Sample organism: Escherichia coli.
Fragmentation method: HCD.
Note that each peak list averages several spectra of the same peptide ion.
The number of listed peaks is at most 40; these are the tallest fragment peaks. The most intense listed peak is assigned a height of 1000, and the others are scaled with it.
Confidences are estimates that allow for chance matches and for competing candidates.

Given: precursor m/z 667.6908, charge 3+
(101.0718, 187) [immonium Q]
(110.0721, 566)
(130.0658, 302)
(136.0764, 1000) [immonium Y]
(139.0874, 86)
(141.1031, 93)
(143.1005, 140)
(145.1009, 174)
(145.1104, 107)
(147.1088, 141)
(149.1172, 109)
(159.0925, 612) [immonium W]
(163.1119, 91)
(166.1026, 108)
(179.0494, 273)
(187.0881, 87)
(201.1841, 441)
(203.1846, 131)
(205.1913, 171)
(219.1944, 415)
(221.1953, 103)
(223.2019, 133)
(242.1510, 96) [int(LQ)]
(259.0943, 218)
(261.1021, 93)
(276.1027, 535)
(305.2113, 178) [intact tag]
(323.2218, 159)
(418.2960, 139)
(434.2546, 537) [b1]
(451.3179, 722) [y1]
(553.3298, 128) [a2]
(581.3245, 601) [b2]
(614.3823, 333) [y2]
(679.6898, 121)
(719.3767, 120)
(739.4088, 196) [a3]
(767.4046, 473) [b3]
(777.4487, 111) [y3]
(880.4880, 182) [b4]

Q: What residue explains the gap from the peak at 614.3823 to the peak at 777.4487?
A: It works out to 163.0664, which fits tyrosine (Y) (residue mass 163.0633).

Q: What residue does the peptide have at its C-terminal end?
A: K (lysine).

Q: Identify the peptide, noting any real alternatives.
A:
1. (+304.21)-EFWLQTDYYK(+304.21), very high

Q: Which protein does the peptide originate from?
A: ECA polysaccharide chain length modulation protein (wzzE, P0AG00), residues 116 to 125.